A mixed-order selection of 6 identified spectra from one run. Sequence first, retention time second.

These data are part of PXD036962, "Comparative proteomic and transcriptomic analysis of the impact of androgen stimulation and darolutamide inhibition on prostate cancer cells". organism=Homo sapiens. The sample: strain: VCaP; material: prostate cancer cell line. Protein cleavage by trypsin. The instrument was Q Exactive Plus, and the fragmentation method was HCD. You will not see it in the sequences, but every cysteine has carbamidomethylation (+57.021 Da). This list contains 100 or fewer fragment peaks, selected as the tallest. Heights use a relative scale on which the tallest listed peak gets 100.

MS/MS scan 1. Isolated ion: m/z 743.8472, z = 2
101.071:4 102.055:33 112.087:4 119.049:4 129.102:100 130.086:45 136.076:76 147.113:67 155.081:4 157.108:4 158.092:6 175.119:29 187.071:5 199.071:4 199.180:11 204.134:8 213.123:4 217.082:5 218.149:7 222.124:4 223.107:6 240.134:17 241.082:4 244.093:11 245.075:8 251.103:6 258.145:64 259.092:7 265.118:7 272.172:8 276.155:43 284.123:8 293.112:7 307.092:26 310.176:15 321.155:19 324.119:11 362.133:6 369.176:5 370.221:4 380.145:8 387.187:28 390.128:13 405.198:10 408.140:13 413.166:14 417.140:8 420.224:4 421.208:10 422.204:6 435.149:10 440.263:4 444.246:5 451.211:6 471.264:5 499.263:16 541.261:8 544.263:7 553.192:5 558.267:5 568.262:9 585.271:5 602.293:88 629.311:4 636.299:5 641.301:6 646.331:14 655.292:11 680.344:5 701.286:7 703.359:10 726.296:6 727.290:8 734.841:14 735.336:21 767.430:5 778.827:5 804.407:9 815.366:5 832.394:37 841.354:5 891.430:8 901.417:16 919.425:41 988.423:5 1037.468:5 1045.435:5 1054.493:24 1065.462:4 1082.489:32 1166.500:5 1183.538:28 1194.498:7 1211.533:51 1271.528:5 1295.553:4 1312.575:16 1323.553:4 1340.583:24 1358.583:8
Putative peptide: RVNEFGESYEEK (confident)
Assignments: 102.055: Imm-E, 112.087: Imm-R-NH3, 129.102: y1-H2O+, 130.086: y1-NH3+, 136.076: Imm-Y, 147.113: y1+, 187.071: internal GE, 199.071: internal ES-H2O, 217.082: internal ES, 223.107: internal SY-CO, 241.082: internal EE-H2O, 244.093: internal NE, 251.103: internal SY, 258.145: y2-H2O+, 259.092: internal EE, 265.118: internal YE-CO, 276.155: y2+, 293.112: internal YE, 362.133: internal ESY-H2O, 370.221: b3+, 380.145: internal ESY, 387.187: y3-H2O+, 405.198: y3+, 451.211: b8-H2O++, 471.264: a4+, 499.263: b4+, 568.262: y4+, 646.331: b5+, 655.292: y5+, 703.359: b6+, 734.841: precursor-H2O++, 735.336: precursor-NH3++, 815.366: b7-NH3+, 832.394: b7+, 841.354: y7+, 891.430: a8+, 901.417: b8-H2O+, 919.425: b8+, 988.423: y8+, 1054.493: a9+, 1065.462: b9-NH3+, 1082.489: b9+, 1183.538: a10+, 1194.498: b10-NH3+, 1211.533: b10+, 1312.575: y11-H2O+, 1323.553: b11-NH3+, 1340.583: b11+
Elution time: 34.1 minutes

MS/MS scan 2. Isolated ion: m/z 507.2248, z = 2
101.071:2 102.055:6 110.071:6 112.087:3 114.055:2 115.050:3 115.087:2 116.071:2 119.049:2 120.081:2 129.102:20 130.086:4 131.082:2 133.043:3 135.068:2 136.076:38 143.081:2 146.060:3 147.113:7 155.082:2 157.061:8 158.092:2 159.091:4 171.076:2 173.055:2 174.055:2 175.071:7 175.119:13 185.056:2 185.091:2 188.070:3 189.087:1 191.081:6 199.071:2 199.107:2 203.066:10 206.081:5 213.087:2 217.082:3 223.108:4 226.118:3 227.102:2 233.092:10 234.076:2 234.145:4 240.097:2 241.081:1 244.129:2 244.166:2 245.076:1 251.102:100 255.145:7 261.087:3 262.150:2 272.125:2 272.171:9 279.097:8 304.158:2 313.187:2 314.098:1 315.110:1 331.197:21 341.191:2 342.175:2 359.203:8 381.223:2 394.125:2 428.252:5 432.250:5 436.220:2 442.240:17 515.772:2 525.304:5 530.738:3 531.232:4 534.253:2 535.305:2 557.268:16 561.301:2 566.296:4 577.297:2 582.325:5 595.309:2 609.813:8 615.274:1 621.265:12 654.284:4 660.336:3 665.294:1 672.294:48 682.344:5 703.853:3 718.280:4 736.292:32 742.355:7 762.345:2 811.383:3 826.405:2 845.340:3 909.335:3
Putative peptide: SDESYTPSK (confident)
Assignments: 102.055: Imm-E, 129.102: y1-H2O+, 130.086: y1-NH3+, 136.076: Imm-Y, 147.113: y1+, 175.071: a2+, 185.056: b2-H2O+, 203.066: b2+, 234.145: y2+, 313.187: y3-H2O+, 314.098: b3-H2O+, 331.197: y3+, 432.250: y4+, 577.297: y5-H2O+, 595.309: y5+, 682.344: y6+, 811.383: y7+
Probably co-isolated: DYDDM(ox)SPR, charge 2, m/z 507.70; its peaks: 175.119: y1+, 272.171: y2+, 279.097: b2+, 359.203: y3+, 394.125: b3+, 621.265: y5+, 736.292: y6+
Elution time: 22.0 minutes

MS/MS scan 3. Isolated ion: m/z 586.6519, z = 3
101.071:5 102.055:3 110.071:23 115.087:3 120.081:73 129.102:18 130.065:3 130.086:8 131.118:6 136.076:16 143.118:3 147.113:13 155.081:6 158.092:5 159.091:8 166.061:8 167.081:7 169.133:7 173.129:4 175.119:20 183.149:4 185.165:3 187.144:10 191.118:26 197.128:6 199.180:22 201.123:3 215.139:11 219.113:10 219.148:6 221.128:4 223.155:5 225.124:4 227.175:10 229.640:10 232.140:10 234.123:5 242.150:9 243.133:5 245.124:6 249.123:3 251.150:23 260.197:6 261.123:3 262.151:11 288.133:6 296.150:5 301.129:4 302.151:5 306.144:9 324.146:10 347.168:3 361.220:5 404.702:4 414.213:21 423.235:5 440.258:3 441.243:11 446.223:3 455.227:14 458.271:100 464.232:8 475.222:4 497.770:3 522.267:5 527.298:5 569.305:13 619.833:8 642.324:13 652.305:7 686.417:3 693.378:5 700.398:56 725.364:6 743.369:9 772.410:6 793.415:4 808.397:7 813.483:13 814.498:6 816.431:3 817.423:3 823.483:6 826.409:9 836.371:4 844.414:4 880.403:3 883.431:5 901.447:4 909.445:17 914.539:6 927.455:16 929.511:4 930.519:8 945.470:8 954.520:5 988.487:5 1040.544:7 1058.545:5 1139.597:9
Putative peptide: IHYLDTTTLIEPVSR (confident)
Assignments: 102.055: Imm-E, 110.071: Imm-H, 136.076: Imm-Y, 158.092: y1-NH3+, 169.133: internal PV-CO, 175.119: y1+, 187.144: internal TL-CO, 197.128: internal PV, 199.180: internal LI-CO, 215.139: internal TL, 221.128: y4-NH3++, 223.155: a2+, 225.124: internal IE-H2O, 227.175: internal LI, 229.640: y4++, 243.133: internal IE, 245.124: y2-NH3+, 251.150: b2+, 262.151: y2+, 301.129: internal HY, 361.220: y3+, 414.213: b3+, 440.258: y4-H2O+, 441.243: y4-NH3+, 458.271: y4+, 464.232: b8-H2O++, 527.298: b4+, 569.305: y5-H2O+, 642.324: b5+, 700.398: y6+, 725.364: b6-H2O+, 743.369: b6+, 813.483: y7+, 826.409: b7-H2O+, 844.414: b7+, 927.455: b8-H2O+, 945.470: b8+, 1040.544: b9-H2O+, 1058.545: b9+
Elution time: 64.3 minutes

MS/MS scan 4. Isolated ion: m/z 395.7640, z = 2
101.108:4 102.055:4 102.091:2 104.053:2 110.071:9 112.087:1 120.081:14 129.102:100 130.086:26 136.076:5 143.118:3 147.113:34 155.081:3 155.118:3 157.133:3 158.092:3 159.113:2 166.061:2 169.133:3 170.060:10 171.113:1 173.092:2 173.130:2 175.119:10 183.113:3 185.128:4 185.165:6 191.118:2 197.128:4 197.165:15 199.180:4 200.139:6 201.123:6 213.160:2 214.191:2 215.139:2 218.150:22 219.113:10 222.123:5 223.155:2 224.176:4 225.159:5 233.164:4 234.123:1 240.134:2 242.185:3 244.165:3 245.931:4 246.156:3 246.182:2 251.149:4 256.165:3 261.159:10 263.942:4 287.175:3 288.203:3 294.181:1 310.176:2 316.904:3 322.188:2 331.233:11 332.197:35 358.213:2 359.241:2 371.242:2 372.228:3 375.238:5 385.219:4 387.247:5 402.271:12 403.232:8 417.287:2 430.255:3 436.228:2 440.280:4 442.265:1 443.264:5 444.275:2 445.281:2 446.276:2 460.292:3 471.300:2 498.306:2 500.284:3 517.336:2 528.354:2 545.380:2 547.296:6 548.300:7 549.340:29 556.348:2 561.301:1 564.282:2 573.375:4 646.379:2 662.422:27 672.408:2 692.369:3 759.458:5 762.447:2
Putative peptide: KLFALAK (confident)
Assignments: 101.108: a1+, 120.081: Imm-F, 129.102: y1-H2O+, 130.086: y1-NH3+, 147.113: y1+, 200.139: y2-H2O+, 201.123: y2-NH3+, 214.191: a2+, 218.150: y2+, 224.176: b2-H2O+, 225.159: b2-NH3+, 242.185: b2+, 256.165: internal ALA, 331.233: y3+, 332.197: internal LFA, 371.242: b3-H2O+, 372.228: b3-NH3+, 387.247: precursor-NH3++, 402.271: y4+, 403.232: internal FALA, 443.264: b4-NH3+, 445.281: internal LFAL, 460.292: b4+, 545.380: a5+, 549.340: y5+, 556.348: b5-NH3+, 573.375: b5+, 662.422: y6+
Elution time: 44.8 minutes

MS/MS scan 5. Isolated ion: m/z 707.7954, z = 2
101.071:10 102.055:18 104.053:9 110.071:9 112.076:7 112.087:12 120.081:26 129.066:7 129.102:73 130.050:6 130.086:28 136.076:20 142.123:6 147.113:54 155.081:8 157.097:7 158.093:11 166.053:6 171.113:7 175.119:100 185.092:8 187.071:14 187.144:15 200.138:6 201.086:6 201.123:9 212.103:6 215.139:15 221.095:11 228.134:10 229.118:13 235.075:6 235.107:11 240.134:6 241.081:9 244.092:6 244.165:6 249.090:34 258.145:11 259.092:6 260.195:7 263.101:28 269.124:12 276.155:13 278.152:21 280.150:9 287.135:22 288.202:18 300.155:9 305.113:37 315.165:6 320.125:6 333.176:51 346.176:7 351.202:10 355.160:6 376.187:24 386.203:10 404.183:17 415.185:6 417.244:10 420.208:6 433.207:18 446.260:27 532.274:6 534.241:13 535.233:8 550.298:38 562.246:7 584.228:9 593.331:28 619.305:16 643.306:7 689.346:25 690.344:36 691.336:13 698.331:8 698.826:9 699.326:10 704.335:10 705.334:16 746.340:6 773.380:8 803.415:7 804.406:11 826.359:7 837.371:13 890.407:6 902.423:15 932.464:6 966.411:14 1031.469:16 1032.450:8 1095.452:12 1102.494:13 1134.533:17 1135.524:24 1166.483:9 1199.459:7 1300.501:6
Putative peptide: M(ox)TAEEM(ox)ASDELR (confident)
Assignments: 102.055: Imm-E, 104.053: Imm-M, 112.087: Imm-R-NH3, 158.093: y1-NH3+, 175.119: y1+, 185.092: b2-CH4SO+, 221.095: a2+, 249.090: b2+, 288.202: y2+, 320.125: b3+, 417.244: y3+, 532.274: y4+, 619.305: y5+, 690.344: y6+, 773.380: y7-CH4SO+, 837.371: y7+, 902.423: y8-CH4SO+, 966.411: y8+, 1095.452: y9+, 1102.494: y10-CH4SO+, 1166.483: y10+
Elution time: 42.4 minutes

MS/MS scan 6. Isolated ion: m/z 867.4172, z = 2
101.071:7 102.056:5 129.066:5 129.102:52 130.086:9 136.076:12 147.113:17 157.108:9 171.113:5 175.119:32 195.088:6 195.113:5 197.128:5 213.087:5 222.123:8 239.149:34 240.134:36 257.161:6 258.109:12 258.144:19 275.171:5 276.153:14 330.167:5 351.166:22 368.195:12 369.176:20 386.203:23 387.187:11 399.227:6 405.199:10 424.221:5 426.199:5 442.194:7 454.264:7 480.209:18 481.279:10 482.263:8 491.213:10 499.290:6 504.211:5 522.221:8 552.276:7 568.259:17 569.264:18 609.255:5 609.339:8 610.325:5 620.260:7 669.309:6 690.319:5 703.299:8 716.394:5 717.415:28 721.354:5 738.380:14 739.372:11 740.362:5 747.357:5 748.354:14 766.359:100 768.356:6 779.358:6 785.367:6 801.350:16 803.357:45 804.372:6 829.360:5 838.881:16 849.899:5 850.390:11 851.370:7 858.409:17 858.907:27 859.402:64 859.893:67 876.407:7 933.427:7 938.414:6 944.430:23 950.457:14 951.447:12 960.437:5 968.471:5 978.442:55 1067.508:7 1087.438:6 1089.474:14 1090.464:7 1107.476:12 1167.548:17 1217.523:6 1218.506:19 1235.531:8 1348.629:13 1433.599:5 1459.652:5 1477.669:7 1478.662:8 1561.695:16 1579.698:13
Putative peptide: QKEIQEPDPTYEEK (confident)
Assignments: 101.071: a1+, 102.056: Imm-E, 129.102: y1-H2O+, 130.086: y1-NH3+, 136.076: Imm-Y, 147.113: y1+, 213.087: internal PD, 239.149: b2-H2O+, 240.134: b2-NH3+, 257.161: b2+, 258.109: internal QE, 258.144: y2-H2O+, 276.153: y2+, 368.195: b3-H2O+, 369.176: b3-NH3+, 386.203: b3+, 387.187: y3-H2O+, 405.199: y3+, 481.279: b4-H2O+, 482.263: b4-NH3+, 491.213: internal PTYE, 499.290: b4+, 568.259: y4+, 609.339: b5-H2O+, 610.325: b5-NH3+, 620.260: internal PTYEE, 669.309: y5+, 738.380: b6-H2O+, 739.372: b6-NH3+, 748.354: y6-H2O+, 766.359: y6+, 785.367: b13-H2O++, 858.409: precursor-H2O++, 858.907: precursor-NH3++, 950.457: b8-H2O+, 951.447: b8-NH3+, 960.437: y8-H2O+, 968.471: b8+, 978.442: y8+, 1089.474: y9-H2O+, 1090.464: y9-NH3+, 1107.476: y9+, 1217.523: y10-H2O+, 1218.506: y10-NH3+, 1235.531: y10+, 1348.629: y11+, 1459.652: y12-H2O+, 1477.669: y12+, 1478.662: y12+ 13C
Elution time: 32.6 minutes